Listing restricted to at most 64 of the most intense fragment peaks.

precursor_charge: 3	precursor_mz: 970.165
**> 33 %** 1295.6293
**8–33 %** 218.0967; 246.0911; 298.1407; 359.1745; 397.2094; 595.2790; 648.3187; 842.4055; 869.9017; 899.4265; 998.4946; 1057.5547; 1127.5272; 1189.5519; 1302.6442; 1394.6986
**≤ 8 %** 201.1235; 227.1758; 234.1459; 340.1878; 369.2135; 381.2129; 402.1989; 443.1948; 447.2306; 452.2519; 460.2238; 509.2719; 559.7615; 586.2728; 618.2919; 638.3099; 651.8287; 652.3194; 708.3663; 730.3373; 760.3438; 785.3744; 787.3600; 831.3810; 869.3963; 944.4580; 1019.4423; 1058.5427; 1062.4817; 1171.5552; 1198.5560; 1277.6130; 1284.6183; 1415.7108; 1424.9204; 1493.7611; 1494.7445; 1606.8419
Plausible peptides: {"NMITGTSQADVALLVVPAEVGGFEGAFSK": "99%"}
Chemical formula: C129H206N32O42S | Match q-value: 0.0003 | Protein match: Elongation factor 1-alpha (PF3D7_1357000, Q8I0P6) | Protein positions: 101-129 | Protein's organism: Plasmodium falciparum
Annotated peaks:
218.10 a2
227.18 internal LL
234.15 y2
246.09 b2
298.14 internal PAE
359.17 b3
381.21 y3
397.21 internal VPAE
443.19 b4-NH3
452.25 y4
460.22 b4
509.27 y5
618.29 b6
638.31 y6
648.32 y13(2+)
785.37 y7
842.41 y8
899.43 y9
998.49 y10
1019.44 b10
1127.53 y11
1171.56 b12-H2O
1189.55 b12
1198.56 y12
1277.61 y13-H2O
1284.62 b13-H2O
1295.63 y13
1302.64 b13
1394.70 y14
1415.71 b14
1493.76 y15
1606.84 y16

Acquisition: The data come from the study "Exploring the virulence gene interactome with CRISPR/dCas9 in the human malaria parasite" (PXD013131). The sample under study is from Plasmodium falciparum 3D7. Experimental condition: strain: 3D7. enzyme=trypsin. MS/MS on Q Exactive HF-X, fragmentation by HCD.